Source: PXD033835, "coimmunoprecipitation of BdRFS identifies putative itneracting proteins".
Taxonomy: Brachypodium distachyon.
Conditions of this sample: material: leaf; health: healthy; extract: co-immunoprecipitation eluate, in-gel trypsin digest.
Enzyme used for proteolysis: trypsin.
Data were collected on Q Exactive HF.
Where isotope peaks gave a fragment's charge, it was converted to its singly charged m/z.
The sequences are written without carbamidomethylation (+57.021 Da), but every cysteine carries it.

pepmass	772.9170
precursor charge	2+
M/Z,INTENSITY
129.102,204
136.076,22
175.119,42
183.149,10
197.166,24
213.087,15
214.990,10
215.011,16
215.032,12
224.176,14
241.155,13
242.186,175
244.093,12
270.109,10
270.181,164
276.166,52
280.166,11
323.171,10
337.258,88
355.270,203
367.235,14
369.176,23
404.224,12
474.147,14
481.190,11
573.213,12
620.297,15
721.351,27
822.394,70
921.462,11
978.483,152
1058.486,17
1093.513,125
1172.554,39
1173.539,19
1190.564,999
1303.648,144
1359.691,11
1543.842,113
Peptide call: LKLPN(+0.98)GVTTSEQTR (very high, 99%)
Theoretical neutral mass: 1543.8206 Da
Explained intensity: 76%
Bonds covered: 11 of 13
Neutral mass: 1543.819 Da
Stretches of unproven order: L1-K2, S10-E11
Identified fragments:
| m/z | ion |
|---|---|
| 175.12 | y1+ |
| 213.09 | internal PN(+0.98) |
| 224.18 | b2-H2O+ |
| 242.19 | b2+ |
| 270.11 | internal PN(+0.98)G |
| 276.17 | y2+ |
| 337.26 | b3-H2O+ |
| 355.27 | b3+ |
| 369.18 | internal PN(+0.98)GV |
| 404.22 | y3+ |
| 620.30 | y5+ |
| 721.35 | y6+ |
| 822.39 | y7+ |
| 921.46 | y8+ |
| 978.48 | y9+ |
| 1093.51 | y10+ |
| 1172.55 | y11-H2O+ |
| 1173.54 | y11-NH3+ |
| 1190.56 | y11+ |
| 1303.65 | y12+ |